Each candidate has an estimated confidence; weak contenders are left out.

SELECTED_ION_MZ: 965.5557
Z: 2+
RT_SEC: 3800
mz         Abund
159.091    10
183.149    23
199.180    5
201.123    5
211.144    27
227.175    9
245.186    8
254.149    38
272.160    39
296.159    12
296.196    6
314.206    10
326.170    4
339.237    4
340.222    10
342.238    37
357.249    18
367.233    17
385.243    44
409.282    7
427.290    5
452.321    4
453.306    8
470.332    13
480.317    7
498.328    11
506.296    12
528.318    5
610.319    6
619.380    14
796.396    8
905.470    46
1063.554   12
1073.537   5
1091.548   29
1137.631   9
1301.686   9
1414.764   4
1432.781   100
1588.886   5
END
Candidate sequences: {"ASLLLPPTPILGGGDWPLL": 0.90}
Formula: C93H148N20O24 | Calculated mass: 1929.0975 Da | Error: -0.4 ppm | Cleavages seen: 7 of 18 | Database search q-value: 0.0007 | Measured neutral mass: 1929.097 Da | Termini: one end was not made by the enzyme | Order not fixed by the main ion series: A1-L3, P6-T8, P9-D15
Ions assigned: 245.186 (y2), 342.238 (y3), 528.318 (y4), 1137.631 (y11), 1432.781 (y14), 272.160 (b3), 385.243 (b4), 498.328 (b5), 227.175 (y2-18), 796.396 (y8-18), 1414.764 (y14-18), 254.149 (b3-18), 367.233 (b4-18), 480.317 (b5-18), 357.249 (a4), 470.332 (a5), 183.149 (int. LP-28), 201.123 (int. SL), 211.144 (int. LP), 296.159 (int. PPT), 296.196 (int. SLL-18), 314.206 (int. SLL), 427.290 (int. SLLL), 506.296 (int. PPTPI), 619.380 (int. PPTPIL), 159.091 (immonium W)

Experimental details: Taxon: Nicotiana benthamiana. Conditions of this sample: material: leaf; treatment: AZD-8055 (TOR inhibitor); dose: 10 µM. Peptides were produced with trypsin as the protease. For these measurements the instrument was Q Exactive and fragmentation was done by HCD.